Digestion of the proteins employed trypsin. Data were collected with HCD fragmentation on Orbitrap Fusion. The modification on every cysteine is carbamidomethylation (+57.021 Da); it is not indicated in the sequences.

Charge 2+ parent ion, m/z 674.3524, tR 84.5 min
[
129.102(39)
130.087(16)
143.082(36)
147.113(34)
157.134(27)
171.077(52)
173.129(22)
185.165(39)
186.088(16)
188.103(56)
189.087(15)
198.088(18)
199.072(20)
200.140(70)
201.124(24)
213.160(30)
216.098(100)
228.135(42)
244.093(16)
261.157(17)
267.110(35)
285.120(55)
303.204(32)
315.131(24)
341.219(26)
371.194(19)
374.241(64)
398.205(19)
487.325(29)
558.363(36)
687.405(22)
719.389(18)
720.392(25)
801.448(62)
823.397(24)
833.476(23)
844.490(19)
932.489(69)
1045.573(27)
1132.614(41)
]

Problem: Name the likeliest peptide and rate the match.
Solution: NTSLMNEALAGVK
How sure: 99%

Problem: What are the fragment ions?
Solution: {"216.098": "b2", "932.489": "y9", "374.241": "y4", "801.448": "y8", "188.103": "a2", "285.120": "b3-H2O", "171.077": "internal TS-H2O", "228.135": "internal AGV", "1132.614": "y11", "129.102": "y1-H2O", "558.363": "y6", "147.113": "y1", "303.204": "y3", "487.325": "y5", "1045.573": "y10", "341.219": "internal LAGV", "201.124": "internal SL", "315.131": "internal NEA", "173.129": "internal SL-CO", "687.405": "y7", "199.072": "b2-NH3", "398.205": "b4-H2O", "198.088": "b2-H2O", "130.087": "y1-NH3", "244.093": "internal NE", "189.087": "internal TS"}

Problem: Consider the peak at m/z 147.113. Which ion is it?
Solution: The ion at m/z 147.113 is y1, corresponding to the last residue (K), charge 1+.

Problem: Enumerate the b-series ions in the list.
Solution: b2.

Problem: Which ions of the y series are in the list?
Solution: y1, y3, y4, y5, y6, y7, y8, y9, y10 and y11.

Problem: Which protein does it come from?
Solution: Lipoprotein (HMPREF0397_1166, D5RD81), residues 218 to 230.